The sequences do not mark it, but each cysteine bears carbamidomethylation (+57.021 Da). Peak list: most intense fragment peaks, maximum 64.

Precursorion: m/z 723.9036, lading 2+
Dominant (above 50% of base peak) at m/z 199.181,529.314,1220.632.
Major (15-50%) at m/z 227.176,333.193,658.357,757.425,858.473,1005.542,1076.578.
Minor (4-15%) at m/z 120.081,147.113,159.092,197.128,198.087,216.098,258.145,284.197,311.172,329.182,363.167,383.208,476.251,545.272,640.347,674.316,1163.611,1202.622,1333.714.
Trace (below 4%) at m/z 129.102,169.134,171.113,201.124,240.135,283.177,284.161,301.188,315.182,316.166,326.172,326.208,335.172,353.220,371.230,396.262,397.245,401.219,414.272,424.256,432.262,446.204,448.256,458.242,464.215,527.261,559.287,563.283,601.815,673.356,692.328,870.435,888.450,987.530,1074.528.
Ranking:
1. IIGSAFTVEPVWK | 0.99
Mods: none
Formula: C70H107N15O18
Mass error: +0.5 ppm
Share of listed intensity explained: 88%
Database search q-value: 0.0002
Measured neutral mass: 1445.793 Da
Cleavage: one end was not made by the enzyme
What each peak is: 120.08 [F immonium] | 129.10 [y1-H2O] | 147.11 [y1] | 159.09 [W immonium] | 169.13 [int PV-CO] | 171.11 [int IG] | 197.13 [int PV] | 198.09 [int GSA-H2O] | 199.18 [a2] | 201.12 [int TV] | 216.10 [int GSA] | 227.18 [b2] | 240.14 [int IGS-H2O] | 258.15 [int IGS] | 284.20 [b3] | 315.18 [y2-H2O] | 316.17 [y2-NH3] | 326.17 [int VEP] | 329.18 [int IGSA] | 333.19 [y2] | 353.22 [b4-H2O] | 363.17 [int GSAF] | 371.23 [b4] | 383.21 [int PVW] | 424.26 [b5-H2O] | 432.26 [y3] | 529.31 [y4] | 601.82 [y11-H2O²⁺] | 640.35 [y5-H2O] | 658.36 [y5] | 757.43 [y6] | 858.47 [y7] | 987.53 [y8-H2O] | 1005.54 [y8] | 1076.58 [y9] | 1163.61 [y10] | 1202.62 [y11-H2O] | 1220.63 [y11] | 1333.71 [y12]

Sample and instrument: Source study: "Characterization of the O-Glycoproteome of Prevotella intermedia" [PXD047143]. Taxon: Prevotella intermedia ATCC 25611 = DSM 20706. Experimental condition: strain: ATCC 25611. Protease: trypsin. Source instrument: Orbitrap Fusion Lumos.